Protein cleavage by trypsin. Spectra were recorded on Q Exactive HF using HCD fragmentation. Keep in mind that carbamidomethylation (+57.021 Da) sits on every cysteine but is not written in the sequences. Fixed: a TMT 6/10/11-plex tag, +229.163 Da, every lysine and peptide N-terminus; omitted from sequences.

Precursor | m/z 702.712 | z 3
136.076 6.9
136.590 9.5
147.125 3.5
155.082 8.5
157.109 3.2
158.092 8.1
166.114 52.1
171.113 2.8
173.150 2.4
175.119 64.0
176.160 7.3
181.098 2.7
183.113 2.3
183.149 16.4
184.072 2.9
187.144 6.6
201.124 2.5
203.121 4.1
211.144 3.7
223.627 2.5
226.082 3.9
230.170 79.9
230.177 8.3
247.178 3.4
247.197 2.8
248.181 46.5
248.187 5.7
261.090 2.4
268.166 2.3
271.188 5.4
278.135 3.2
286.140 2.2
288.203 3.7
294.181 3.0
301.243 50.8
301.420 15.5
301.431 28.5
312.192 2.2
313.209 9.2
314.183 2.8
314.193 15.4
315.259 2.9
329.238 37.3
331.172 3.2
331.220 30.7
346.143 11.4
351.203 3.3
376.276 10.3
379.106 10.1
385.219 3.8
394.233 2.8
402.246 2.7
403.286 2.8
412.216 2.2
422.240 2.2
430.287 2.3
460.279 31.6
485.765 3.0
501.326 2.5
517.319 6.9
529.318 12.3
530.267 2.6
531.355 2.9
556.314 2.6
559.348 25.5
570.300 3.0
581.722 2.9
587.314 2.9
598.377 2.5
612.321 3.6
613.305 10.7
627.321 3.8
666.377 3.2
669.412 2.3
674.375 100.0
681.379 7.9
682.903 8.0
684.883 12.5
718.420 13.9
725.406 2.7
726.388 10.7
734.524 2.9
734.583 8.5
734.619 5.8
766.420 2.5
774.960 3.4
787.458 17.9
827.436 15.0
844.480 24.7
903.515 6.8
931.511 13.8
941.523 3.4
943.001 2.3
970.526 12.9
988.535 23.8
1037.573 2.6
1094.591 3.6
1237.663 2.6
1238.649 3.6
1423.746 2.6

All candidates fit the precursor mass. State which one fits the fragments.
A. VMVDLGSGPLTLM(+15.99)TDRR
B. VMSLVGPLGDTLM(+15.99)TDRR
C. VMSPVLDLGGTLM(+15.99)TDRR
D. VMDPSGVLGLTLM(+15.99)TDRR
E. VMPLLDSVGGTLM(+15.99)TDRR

A, i.e. VMVDLGSGPLTLM(+15.99)TDRR. Matched b and y ions by option: 12 for A, 6 for B, 6 for C, 8 for D and 6 for E.

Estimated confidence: 99%
Fragment annotation: int(GP) (155.082), y_1-H2O+ (157.109), y_1-NH3+ (158.092), y_2++ (166.114), int(LG) (171.113), y_1+ (175.119), int(PL-CO) (183.149), int(PL) (211.144), y_3++ (223.627), cleaved tag (230.170), int(GPL) (268.166), int(DLG) (286.140), int(PLT-H2O) (294.181), a_1+ (301.243), int(PLT) (312.192), y_2-H2O+ (313.209), y_2-NH3+ (314.193), b_1+ (329.238), y_2+ (331.220), int(MVD) (346.143), b_2+ (460.279), y_4-NH3+ (530.267), a_3+ (531.355), b_3+ (559.348), b_4+ (674.375), parent-CH4SO+++ (681.379), b_5+ (787.458), b_6+ (844.480), a_7+ (903.515), b_7+ (931.511), b_8-H2O+ (970.526), b_8+ (988.535)